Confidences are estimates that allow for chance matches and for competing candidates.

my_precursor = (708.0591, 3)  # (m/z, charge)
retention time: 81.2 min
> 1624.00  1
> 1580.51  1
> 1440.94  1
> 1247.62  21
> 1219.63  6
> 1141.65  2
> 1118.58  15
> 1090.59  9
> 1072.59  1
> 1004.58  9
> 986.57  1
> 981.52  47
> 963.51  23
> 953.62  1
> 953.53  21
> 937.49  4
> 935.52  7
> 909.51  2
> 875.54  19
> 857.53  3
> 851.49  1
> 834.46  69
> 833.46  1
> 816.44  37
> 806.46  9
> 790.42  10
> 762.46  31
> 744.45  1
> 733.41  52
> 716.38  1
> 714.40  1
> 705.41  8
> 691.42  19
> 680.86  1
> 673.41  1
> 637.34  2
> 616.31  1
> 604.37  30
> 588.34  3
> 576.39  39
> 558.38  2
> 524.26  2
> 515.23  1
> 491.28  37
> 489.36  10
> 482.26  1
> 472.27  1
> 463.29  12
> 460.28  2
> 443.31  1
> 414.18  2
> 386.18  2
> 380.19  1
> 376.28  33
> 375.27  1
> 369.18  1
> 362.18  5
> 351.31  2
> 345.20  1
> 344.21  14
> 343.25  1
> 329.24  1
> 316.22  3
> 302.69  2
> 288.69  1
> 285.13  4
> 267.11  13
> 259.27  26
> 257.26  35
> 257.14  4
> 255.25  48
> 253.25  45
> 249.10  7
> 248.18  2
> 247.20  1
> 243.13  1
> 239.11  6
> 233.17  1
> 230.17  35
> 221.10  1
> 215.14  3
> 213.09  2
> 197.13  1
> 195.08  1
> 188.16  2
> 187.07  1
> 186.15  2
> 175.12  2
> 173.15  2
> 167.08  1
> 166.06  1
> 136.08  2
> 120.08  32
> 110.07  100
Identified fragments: 376.28 (y1); 489.36 (y2); 576.39 (y3); 691.42 (y4); 762.46 (y5); 875.54 (y6); 1004.58 (y7); 1141.65 (y8); 816.44 (y12²⁺); 344.21 (b1); 491.28 (b2); 604.37 (b3); 733.41 (b4); 834.46 (b5); 981.52 (b6); 1118.58 (b7); 1247.62 (b8); 680.86 (b9²⁺); 716.38 (b10²⁺); 558.38 (y3-H2O); 673.41 (y4-H2O); 744.45 (y5-H2O); 857.53 (y6-H2O); 986.57 (y7-H2O); 963.51 (b6-H2O); 316.22 (a1); 463.29 (a2); 705.41 (a4); 806.46 (a5); 953.53 (a6); 1090.59 (a7); 1219.63 (a8); 187.07 (internal AD); 215.14 (internal IE-CO); 239.11 (internal HE-CO); 243.13 (internal IE); 249.10 (internal HE-H2O); 257.14 (internal FH-CO); 267.11 (internal HE); 285.13 (internal FH); 362.18 (internal HEI-H2O); 380.19 (internal HEI); 386.18 (internal TFH); 414.18 (internal FHE); 515.23 (internal ETFH); 110.07 (imm. H); 120.08 (imm. F); 230.17 (whole tag)
Best hit: (tmt)-NFIETFHEIADSLK(tmt)
Est. probability: 0.99
Elemental formula: C92[13C]8H154N20[15N]2O28
Calculated monoisotopic mass: 2121.1512 Da
Precursor mass error: +2.0 ppm
Cleavages seen: 13 of 13
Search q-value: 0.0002
Neutral mass: 2121.155 Da

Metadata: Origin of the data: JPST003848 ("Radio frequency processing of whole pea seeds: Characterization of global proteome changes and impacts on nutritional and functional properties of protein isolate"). Sample from Lathyrus oleraceus subsp. oleraceus. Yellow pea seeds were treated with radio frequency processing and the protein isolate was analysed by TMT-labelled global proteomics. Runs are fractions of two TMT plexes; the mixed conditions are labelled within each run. Proteins were subjected to digestion with trypsin. Run on Q Exactive.